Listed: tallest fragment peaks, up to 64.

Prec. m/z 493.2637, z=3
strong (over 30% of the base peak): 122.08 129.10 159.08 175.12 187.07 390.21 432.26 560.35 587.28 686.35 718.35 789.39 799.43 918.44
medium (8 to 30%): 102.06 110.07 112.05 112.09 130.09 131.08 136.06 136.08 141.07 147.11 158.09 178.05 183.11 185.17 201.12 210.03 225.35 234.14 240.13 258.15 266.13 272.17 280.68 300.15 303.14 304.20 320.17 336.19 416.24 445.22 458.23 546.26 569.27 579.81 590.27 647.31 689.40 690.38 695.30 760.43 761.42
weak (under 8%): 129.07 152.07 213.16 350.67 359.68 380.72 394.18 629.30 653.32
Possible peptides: {"YRPETAAEKKER": 0.99}
Calculated monoisotopic mass: 1476.7685 Da
Share of listed intensity explained: 39%
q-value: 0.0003
Neutral mass: 1476.769 Da
Stretches of unproven order: Y1-R2, P3-E4, K10-E11
Peak annotations: 175.12 [y1] | 432.26 [y3] | 560.35 [y4] | 280.68 [y4 2+] | 689.40 [y5] | 760.43 [y6] | 380.72 [y6 2+] | 416.24 [y7 2+] | 579.81 [y10 2+] | 320.17 [b2] | 546.26 [b4] | 647.31 [b5] | 718.35 [b6] | 359.68 [b6 2+] | 789.39 [b7] | 918.44 [b8] | 158.09 [y1-NH3] | 272.17 [y4-NH3 2+] | 336.19 [y5-H2O 2+] | 303.14 [b2-NH3] | 629.30 [b5-H2O] | 350.67 [b6-H2O 2+] | 102.06 [immonium E] | 112.09 [immonium R-NH3] | 136.08 [immonium Y]

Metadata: The study's record names Chlamydomonas reinhardtii and Saccharomyces cerevisiae. Yeast grown in full glucose medium, glass-bead lysis, GFP-Trap pull-down, on-bead trypsin digest, C18 stage tips; 30 cm C18 column, 90 min gradient, Q Exactive HF, data-dependent top15 HCD. Sample conditions: material: cell lysate; medium: full medium with 2% glucose; extract: GFP-Trap co-immunoprecipitation, on-bead tryptic digest. The digestion used trypsin. Mass spectrometer used: Q Exactive HF. The software merged each recognised isotope cluster into one peak at charge 1.